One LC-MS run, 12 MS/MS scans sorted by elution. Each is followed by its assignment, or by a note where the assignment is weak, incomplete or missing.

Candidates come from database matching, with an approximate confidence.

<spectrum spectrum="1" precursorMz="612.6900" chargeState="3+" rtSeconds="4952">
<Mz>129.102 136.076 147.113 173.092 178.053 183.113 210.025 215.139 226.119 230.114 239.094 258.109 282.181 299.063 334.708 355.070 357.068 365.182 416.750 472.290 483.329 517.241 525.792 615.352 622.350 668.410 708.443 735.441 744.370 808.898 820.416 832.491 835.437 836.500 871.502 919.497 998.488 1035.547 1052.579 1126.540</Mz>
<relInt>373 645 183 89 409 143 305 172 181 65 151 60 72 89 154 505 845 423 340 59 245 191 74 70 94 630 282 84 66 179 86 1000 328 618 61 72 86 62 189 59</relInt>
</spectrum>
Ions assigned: imm Y = 136.076 | b5-NH3 2+ = 282.181 | y6 2+ = 334.708 | y4 = 472.290 | b4 = 483.329 | PQYQ internal = 517.241 | y6 = 668.410 | b6 = 708.443 | y8 = 836.500 | b7 = 871.502
Match: KQLLPQYQPAPVTVPR via the M+1 peak
Probability correct: 0.90
Alternative assignments: n/a
Modified residues: none
Elemental formula: C85H139N23O22
Monoisotopic mass: 1834.0465 Da

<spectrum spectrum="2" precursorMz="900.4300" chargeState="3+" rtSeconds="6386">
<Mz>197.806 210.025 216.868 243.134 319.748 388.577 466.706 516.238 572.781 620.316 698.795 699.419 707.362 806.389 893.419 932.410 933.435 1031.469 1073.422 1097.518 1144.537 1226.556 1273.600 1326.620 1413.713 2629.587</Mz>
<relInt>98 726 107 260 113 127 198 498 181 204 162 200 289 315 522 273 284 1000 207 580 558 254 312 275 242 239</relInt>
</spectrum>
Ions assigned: LE internal = 243.134 | b8 2+ = 466.706 | b9 2+ = 516.238 | b10 2+ = 572.781 | y8 = 806.389 | y9 = 893.419 | b8 = 932.410 | b9 = 1031.469 | y11 = 1097.518 | b11 = 1273.600 | y14 = 1326.620
Match: HAFGNNQYVLEVTGAGFSGTETAAEK via the M+1 peak
Probability correct: 0.90
Alternative assignments: n/a
Modified residues: none
Elemental formula: C118H176N32O41
Monoisotopic mass: 2697.2671 Da

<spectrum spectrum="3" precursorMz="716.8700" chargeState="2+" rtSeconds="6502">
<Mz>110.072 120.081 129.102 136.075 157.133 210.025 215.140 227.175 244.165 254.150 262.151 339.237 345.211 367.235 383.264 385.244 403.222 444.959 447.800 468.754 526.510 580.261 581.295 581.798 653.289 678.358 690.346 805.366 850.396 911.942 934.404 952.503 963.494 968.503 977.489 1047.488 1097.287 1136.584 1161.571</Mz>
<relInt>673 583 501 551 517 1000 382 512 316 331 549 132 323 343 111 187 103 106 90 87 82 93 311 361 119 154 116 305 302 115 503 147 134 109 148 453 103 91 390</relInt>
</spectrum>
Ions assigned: a2 = 157.133 | a3 = 244.165 | b3-H2O = 254.150 | y2 = 262.151 | b4-H2O = 367.235 | b4 = 385.244 | y6 = 690.346 | y7 = 805.366 | y8 = 934.404 | y9 = 1047.488
Match: ALSILEDDVVDSR via the M+1 peak
Probability correct: 0.90
Alternative assignments: n/a
Modified residues: none
Elemental formula: C60H102N16O24
Monoisotopic mass: 1430.7253 Da

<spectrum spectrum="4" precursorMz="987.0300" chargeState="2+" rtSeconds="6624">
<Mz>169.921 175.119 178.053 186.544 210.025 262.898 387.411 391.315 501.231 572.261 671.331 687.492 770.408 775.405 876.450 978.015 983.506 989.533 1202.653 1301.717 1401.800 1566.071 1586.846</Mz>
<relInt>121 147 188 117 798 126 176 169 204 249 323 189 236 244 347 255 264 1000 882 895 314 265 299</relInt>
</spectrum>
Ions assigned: y1 = 175.119 | b5 = 501.231 | b6 = 572.261 | b7 = 671.331 | b8 = 770.408 | y7 = 775.405 | y8 = 876.450 | parent-NH3 2+ = 978.015 | b10 = 983.506 | y9 = 989.533 | y11 = 1202.653 | y12 = 1301.717 | y15 = 1586.846
Match: AGEKDAVVNVITSISNAQR via the M+1 peak
Probability correct: 0.99
Alternative assignments: n/a
Modified residues: none
Elemental formula: C82H142N26O30
Monoisotopic mass: 1971.0385 Da

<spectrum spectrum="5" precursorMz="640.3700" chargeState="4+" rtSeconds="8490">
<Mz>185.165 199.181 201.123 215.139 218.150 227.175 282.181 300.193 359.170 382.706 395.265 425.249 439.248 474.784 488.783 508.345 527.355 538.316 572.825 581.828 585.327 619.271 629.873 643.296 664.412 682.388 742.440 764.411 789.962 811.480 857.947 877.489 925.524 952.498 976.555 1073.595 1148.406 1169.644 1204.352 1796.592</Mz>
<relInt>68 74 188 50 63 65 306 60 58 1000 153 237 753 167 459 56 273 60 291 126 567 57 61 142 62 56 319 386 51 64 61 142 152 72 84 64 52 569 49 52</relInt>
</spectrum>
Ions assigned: a2 = 199.181 | y2-NH3 = 201.123 | y2 = 218.150 | b2 = 227.175 | y3-NH3 = 300.193 | PFN internal = 359.170 | b6 2+ = 382.706 | b7 2+ = 439.248 | b8 2+ = 488.783 | y5 = 527.355 | b9 2+ = 538.316 | b10-H2O 2+ = 572.825 | b10 2+ = 581.828 | y10 2+ = 585.327 | PFNFH internal = 643.296 | y6 = 664.412 | b6 = 764.411 | y7 = 811.480 | b7 = 877.489 | y8 = 925.524 | b8 = 976.555 | y10 = 1169.644
Match: LIREHDLVVSLLPFNFHPLVAK via the M+1 peak
Probability correct: 0.99
Alternative assignments: n/a
Modified residues: none
Elemental formula: C122H193N31O29
Monoisotopic mass: 2556.4580 Da

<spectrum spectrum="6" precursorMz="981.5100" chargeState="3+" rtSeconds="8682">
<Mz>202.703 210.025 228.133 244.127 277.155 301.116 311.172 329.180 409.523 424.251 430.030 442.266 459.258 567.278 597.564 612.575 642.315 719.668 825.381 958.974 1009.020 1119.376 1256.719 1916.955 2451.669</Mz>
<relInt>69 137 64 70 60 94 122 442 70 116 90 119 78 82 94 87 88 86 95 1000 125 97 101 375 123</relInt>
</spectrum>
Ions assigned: b2 = 228.133 | NGE internal = 301.116 | b3-H2O = 311.172 | b3 = 329.180 | b4-H2O = 424.251 | b4 = 442.266 | y8-H2O 2+ = 459.258 | y14 2+ = 825.381 | y17 2+ = 958.974 | y17 = 1916.955
Match: LNTLLANGEVPGLFEGDEHTTLMTQIK via the M+1 peak
Probability correct: 0.45
Alternative assignments: LNTLLAN[+0.9840]GEVPGLFEGDEHTTLMTQIK (prob. 0.15)
Deamidation and a 13C precursor both add about 1 Da.

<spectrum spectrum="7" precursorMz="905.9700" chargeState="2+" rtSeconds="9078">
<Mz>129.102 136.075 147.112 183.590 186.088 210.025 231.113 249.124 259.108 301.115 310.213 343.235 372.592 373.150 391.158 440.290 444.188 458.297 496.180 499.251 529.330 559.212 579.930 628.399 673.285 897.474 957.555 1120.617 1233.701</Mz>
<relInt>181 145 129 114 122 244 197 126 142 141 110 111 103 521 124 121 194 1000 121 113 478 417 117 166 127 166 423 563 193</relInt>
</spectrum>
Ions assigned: y1-H2O = 129.102 | imm Y = 136.075 | y1 = 147.112 | NA internal = 186.088 | a2 = 249.124 | b2-H2O = 259.108 | y3-H2O = 343.235 | b3-H2O = 373.150 | b3 = 391.158 | b4-H2O = 444.188 | y4 = 458.297 | y5 = 529.330 | b5-H2O = 559.212 | y6 = 628.399 | y9 = 957.555 | y10 = 1120.617 | y11 = 1233.701
Match: EFNADLYDTLVAPTLK via the M+1 peak
Probability correct: 0.99
Alternative assignments: n/a
Modified residues: none
Elemental formula: C83H128N18O27
Monoisotopic mass: 1808.9196 Da

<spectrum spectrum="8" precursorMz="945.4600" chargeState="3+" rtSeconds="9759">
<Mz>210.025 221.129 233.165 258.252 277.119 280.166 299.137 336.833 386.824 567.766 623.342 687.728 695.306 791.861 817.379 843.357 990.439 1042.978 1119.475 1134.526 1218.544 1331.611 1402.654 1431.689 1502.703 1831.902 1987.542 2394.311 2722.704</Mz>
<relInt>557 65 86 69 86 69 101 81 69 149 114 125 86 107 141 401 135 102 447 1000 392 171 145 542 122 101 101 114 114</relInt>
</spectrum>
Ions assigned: FE internal = 277.119 | y10 2+ = 567.766 | y7 = 817.379 | b8 = 843.357 | b9 = 990.439 | b10 = 1119.475 | y10 = 1134.526 | b11 = 1218.544 | b12 = 1331.611 | b13 = 1402.654 | y13 = 1431.689 | y14 = 1502.703
Match: HGIDSDFAFEVIAPSIPGYGWSDQPK via the M+1 peak
Probability correct: 0.90
Alternative assignments: n/a
Modified residues: none
Elemental formula: C131H185N31O40
Monoisotopic mass: 2832.3395 Da

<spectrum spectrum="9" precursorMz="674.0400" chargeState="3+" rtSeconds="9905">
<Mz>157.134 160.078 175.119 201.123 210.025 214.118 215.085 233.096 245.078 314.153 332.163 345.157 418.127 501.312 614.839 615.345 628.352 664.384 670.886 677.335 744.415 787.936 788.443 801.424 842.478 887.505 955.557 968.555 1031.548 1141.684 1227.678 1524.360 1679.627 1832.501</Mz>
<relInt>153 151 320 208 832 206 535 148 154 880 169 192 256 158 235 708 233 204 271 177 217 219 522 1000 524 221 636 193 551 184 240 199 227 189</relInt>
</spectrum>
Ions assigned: y1 = 175.119 | b2-H2O = 215.085 | b2 = 233.096 | b3-H2O = 314.153 | b3 = 332.163 | y5 = 628.352 | y12 2+ = 670.886 | y13 2+ = 744.415 | y14 2+ = 787.936 | y14 2+ 13C = 788.443 | y7 = 842.478 | y8 = 955.557 | y11 = 1227.678
Match: MTVLSFISNALTLNNPKR via the M+1 peak
Probability correct: 0.99
Alternative assignments: n/a
Modified residues: none
Elemental formula: C89H151N25O26S
Monoisotopic mass: 2018.0983 Da

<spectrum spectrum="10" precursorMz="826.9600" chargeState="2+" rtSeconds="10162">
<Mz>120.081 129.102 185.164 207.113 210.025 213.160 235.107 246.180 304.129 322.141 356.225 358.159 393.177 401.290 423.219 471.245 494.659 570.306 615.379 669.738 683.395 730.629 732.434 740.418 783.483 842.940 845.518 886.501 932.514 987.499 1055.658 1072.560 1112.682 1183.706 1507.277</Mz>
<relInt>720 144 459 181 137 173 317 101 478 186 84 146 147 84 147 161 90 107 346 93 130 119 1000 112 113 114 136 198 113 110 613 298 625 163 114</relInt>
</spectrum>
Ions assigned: imm F = 120.081 | y1-H2O = 129.102 | VI-CO internal = 185.164 | a2 = 207.113 | VI internal = 213.160 | b2 = 235.107 | b3-H2O = 304.129 | b3 = 322.141 | SSFA internal = 393.177 | y3 = 423.219 | y6 = 732.434 | y7 = 845.518 | y9 = 1055.658 | y10 = 1112.682 | y11 = 1183.706
Match: FSSFAGPLLPVIFEK via the M+1 peak
Probability correct: 0.99
Alternative assignments: n/a
Modified residues: none
Elemental formula: C82H122N16O20
Monoisotopic mass: 1650.9021 Da

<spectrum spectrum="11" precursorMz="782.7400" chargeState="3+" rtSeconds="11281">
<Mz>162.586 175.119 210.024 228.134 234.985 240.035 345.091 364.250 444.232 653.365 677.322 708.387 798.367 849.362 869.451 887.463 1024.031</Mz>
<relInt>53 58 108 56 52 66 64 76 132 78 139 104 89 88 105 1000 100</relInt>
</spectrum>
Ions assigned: y1 = 175.119 | VQ internal = 228.134 | y9 2+ = 444.232 | y7 = 677.322 | y9-H2O = 869.451 | y9 = 887.463
Match: GLFPDNFVELVQVPLGTESGAR via the M+1 peak
Probability correct: 0.35
Alternative assignments: GLFPDN[+0.9840]FVELVQVPLGTESGAR (prob. 0.20); GLFPDNFVELVQ[+0.9840]VPLGTESGAR (prob. 0.05)
Deamidation and a 13C precursor both add about 1 Da.

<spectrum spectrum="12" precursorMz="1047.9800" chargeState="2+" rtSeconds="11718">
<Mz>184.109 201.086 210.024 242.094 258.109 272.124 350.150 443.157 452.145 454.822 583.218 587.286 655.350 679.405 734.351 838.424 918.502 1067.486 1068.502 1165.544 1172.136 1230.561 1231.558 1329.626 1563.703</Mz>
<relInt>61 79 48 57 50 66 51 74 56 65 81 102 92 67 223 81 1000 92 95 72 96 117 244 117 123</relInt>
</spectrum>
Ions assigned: b2-H2O = 242.094 | AEA internal = 272.124 | b4-NH3 = 443.157 | y5 = 587.286 | y6 = 734.351 | y8 = 1067.486 | y9 = 1230.561 | y9 13C = 1231.558 | y10 = 1329.626 | y12 = 1563.703
Match: QMAEASFVYWFFGYGYK via the M+1 peak
Probability correct: 0.90
Alternative assignments: n/a
Modified residues: none
Elemental formula: C104H132N20O25S
Monoisotopic mass: 2092.9393 Da

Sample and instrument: The sample originates from Caenorhabditis elegans. The study asks whether mild iron depletion, through frataxin silencing or the iron chelator bipyridine, protects C. elegans against hypoxia-, age- and proteotoxicity-induced neuromuscular decline, possibly by counteracting ferroptosis. Proteomics of worm lysates was used to examine the mechanism. Conditions of this sample: material: whole worms; extract: tryptic digest of worm lysate. Digested with trypsin. Instrument = Q Exactive.